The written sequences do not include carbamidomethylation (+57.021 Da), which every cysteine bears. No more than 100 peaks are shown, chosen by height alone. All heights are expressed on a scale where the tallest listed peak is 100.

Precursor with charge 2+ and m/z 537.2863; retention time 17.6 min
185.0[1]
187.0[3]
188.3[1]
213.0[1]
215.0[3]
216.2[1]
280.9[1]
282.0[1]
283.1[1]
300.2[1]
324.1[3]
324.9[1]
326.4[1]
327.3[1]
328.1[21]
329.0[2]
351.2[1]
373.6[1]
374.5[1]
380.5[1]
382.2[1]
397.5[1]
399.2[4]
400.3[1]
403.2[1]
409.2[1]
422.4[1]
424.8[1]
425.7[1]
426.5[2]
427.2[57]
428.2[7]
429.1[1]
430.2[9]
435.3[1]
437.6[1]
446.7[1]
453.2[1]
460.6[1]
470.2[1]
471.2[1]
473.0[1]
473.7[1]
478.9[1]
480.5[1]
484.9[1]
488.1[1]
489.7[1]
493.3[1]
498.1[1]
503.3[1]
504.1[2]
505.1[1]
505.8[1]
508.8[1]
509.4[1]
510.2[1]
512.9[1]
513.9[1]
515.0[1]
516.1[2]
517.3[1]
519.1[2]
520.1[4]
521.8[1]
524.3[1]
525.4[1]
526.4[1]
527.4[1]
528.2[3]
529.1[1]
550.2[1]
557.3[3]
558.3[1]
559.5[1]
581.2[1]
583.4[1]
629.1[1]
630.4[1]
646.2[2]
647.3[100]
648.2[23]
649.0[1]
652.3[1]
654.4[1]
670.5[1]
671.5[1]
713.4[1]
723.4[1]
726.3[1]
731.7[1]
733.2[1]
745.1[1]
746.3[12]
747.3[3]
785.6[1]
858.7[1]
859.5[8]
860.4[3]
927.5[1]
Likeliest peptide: DVLVPGAAGM(ox)K, fairly high
Modifications: oxidation on M10 | Calculated mass: 1072.5587 Da | Precursor error: -0.6 ppm | Intensity explained: 83%
What each peak is:
  647.3 y7
  324.1 y7^2
  746.3 y8
  859.5 y9
  430.2 y9^2
  215.0 b2
  328.1 b3
  427.2 b4
  187.0 a2
  399.2 a4
  528.2 prec-H2O^2
  428.2 b4+i
  648.2 y7+i
  747.3 y8+i
  860.4 y9+i

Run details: The sample was prepared from Vibrio cholerae. Conditions of this sample: strain: N16961 (El Tor O1); material: culture supernatant; genotype: wild type; medium: LB broth; fraction: gel segment 10. The digesting enzyme was trypsin. Recorded on LTQ Orbitrap Velos. Expect fragment mass errors of up to 0.5 m/z.